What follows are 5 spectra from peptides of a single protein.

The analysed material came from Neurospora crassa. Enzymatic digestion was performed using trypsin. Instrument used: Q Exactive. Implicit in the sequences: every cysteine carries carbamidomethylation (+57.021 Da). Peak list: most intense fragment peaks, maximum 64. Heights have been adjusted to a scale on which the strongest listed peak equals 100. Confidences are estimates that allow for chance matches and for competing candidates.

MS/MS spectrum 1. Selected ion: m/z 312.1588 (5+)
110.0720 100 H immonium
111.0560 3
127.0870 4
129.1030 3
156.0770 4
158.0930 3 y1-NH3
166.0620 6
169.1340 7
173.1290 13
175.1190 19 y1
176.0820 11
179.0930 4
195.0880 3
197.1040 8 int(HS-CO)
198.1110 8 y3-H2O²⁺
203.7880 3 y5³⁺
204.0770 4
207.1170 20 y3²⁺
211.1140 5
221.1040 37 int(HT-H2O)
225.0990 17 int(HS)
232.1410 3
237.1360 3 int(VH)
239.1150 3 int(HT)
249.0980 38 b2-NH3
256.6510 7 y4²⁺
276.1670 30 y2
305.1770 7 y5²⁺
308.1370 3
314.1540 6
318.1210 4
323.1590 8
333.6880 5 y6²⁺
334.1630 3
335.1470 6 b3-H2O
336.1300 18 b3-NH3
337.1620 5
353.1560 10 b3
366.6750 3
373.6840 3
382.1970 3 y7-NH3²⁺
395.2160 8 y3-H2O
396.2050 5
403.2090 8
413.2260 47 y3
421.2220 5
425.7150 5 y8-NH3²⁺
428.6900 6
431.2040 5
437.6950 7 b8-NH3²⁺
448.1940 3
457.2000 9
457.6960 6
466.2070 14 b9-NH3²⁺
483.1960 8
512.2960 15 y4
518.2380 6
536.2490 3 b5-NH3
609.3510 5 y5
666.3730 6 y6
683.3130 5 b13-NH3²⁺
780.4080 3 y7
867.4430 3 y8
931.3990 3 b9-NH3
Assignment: QHSISHSNGPVHTR (0.99)

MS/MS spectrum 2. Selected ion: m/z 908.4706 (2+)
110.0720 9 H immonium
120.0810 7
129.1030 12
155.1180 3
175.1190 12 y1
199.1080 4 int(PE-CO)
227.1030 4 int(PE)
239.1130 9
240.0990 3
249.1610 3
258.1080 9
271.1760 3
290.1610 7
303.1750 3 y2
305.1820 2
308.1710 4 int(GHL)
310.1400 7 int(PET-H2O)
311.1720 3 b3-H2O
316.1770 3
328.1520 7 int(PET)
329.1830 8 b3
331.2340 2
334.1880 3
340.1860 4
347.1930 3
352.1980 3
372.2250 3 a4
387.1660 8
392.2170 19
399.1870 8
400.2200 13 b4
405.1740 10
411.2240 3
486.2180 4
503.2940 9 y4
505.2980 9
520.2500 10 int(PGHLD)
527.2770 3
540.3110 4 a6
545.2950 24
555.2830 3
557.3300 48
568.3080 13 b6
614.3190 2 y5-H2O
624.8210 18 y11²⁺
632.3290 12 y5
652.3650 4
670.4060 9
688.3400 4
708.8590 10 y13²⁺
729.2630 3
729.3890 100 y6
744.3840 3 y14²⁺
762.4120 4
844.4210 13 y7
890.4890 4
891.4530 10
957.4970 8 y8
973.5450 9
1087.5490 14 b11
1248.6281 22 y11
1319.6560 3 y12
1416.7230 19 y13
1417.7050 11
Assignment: KAEAPAPGHLDPETVQR (0.99)

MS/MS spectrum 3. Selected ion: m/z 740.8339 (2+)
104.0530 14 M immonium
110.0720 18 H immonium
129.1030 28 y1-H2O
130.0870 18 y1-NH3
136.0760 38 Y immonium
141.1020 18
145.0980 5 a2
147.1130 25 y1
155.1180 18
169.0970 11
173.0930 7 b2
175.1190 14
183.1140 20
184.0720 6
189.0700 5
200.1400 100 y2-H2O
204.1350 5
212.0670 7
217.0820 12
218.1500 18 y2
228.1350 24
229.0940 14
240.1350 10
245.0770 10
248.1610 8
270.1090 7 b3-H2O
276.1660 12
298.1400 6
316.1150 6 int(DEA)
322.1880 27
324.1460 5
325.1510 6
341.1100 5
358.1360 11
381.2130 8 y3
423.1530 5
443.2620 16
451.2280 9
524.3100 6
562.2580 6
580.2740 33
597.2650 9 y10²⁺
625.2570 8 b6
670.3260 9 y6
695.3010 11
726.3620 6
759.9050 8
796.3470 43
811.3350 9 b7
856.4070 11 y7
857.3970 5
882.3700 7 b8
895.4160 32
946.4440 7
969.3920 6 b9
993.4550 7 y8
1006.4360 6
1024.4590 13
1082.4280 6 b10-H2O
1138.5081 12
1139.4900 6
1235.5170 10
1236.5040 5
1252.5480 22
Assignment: ATDEAHWASMYAK (0.99)
Further peaks fit a co-eluting peptide: NINNEVTDEEFR [z=2] - y1 175.1190, b2 228.1350, y2 322.1880, y3 451.2280, y4 580.2740, y5 695.3010, y6 796.3470, y7 895.4160, y8 1024.4590, y10 1252.5480

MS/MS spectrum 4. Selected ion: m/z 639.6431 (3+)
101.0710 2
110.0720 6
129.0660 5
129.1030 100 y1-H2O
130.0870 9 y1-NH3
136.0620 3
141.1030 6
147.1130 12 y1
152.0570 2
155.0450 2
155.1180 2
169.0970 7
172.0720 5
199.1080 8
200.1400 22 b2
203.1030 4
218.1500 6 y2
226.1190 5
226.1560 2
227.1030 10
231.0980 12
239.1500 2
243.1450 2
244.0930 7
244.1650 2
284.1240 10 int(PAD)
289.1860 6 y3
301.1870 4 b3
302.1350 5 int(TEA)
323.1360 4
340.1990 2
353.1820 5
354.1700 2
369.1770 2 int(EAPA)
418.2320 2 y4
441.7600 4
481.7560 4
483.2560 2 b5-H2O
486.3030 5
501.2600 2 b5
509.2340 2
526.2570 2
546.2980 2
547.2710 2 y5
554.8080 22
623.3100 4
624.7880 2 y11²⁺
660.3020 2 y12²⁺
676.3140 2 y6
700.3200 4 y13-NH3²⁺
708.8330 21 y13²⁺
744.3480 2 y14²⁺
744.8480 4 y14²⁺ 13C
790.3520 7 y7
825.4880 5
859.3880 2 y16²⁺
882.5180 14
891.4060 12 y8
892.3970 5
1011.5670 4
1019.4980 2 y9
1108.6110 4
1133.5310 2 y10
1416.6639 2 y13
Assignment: AKTEAPADNKTNEEEAAK (0.99)

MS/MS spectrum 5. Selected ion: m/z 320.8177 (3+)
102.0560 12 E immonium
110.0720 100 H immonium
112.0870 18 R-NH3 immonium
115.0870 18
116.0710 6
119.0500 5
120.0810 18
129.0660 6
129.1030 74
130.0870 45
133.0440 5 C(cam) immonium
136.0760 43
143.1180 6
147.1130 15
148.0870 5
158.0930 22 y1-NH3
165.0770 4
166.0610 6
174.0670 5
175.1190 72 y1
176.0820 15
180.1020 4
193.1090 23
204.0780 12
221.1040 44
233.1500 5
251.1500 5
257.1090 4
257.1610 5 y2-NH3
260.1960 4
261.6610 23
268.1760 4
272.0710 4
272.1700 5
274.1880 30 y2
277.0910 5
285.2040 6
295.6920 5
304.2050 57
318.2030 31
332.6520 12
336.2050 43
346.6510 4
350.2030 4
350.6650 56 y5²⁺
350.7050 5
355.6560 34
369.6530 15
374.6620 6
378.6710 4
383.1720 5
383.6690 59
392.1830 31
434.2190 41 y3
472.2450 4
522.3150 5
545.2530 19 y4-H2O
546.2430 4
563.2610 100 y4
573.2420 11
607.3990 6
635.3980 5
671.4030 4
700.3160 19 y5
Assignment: IM[+15.9949]HECVR (0.99)

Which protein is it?
MIF4G domain-containing protein (NCU07868, U9WGE0).